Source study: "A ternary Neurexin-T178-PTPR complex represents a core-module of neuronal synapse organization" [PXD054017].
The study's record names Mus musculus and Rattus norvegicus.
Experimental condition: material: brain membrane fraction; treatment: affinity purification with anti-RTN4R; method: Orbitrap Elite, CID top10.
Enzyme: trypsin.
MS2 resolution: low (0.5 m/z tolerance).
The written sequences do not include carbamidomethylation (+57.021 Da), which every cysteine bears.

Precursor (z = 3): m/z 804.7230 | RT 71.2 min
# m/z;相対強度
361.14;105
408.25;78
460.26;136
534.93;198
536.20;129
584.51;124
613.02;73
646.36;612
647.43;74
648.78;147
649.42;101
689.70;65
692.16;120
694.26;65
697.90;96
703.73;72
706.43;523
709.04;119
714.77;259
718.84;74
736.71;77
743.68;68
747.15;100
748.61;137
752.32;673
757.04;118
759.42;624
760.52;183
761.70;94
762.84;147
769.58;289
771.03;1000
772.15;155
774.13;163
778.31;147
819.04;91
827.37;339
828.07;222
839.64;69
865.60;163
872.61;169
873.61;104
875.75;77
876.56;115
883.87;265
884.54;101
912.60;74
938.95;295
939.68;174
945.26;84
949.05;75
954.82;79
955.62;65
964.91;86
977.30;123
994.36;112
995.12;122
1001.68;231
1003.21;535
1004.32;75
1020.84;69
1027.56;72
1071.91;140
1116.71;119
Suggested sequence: (fo)-EIHQFNRDVEDEILWVGER
P(correct): 80%
Also possible: something else [20%]
Identified fragments: y3 = 361.14, b3 = 408.25, y4 = 460.26, b8++ = 534.93, b4 = 536.20, b9++ = 584.51, y5 = 646.36, y5 iso1 = 647.43, b10++ = 648.78, b11++ = 706.43, y6 = 759.42, y6 iso1 = 760.52, b12++ = 771.03, b13++ = 827.37, y14++ = 865.60, y7 = 872.61, y7 iso1 = 873.61, b14++ = 883.87, y15++ = 938.95, b15++ = 977.30, y8 = 1001.68, y16++ = 1003.21, y17++ = 1071.91, y9 = 1116.71